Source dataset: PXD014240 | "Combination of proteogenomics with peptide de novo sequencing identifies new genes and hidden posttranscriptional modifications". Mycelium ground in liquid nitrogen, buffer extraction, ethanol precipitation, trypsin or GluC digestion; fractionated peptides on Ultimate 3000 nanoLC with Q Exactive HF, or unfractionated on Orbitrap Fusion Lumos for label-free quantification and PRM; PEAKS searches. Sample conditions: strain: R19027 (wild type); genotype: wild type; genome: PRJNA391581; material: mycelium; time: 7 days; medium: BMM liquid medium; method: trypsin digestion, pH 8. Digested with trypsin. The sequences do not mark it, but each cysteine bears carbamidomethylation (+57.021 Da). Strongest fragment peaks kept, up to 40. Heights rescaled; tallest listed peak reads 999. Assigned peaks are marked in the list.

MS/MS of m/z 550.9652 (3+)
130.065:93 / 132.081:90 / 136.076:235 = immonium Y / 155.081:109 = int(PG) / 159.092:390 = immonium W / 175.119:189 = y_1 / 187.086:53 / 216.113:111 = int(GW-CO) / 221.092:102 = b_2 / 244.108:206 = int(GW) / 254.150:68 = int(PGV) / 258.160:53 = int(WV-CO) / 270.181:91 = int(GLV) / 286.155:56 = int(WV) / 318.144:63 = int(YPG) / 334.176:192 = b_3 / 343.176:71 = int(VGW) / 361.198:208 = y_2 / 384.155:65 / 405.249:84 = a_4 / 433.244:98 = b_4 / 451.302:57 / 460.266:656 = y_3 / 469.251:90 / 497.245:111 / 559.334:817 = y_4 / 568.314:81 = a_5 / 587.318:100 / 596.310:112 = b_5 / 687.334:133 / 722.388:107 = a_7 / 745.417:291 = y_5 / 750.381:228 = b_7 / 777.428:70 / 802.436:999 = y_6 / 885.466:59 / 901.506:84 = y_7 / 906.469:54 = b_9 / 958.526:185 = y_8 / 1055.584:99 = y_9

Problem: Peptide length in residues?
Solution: A total of 14 residues.

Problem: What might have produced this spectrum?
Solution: YGLVYPGVGWVVWR
Conf.: very high

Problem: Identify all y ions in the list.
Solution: y1, y2, y3, y4, y5, y6, y7, y8 and y9.

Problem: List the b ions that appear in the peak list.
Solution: b2, b3, b4, b5, b7 and b9.

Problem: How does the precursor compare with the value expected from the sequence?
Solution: A theoretical m/z of 550.9646 puts the error at +1.2 ppm.

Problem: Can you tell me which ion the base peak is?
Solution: The identity of the m/z 802.436 peak is y_6: the last 6 residues (GWVVWR), charge 1+.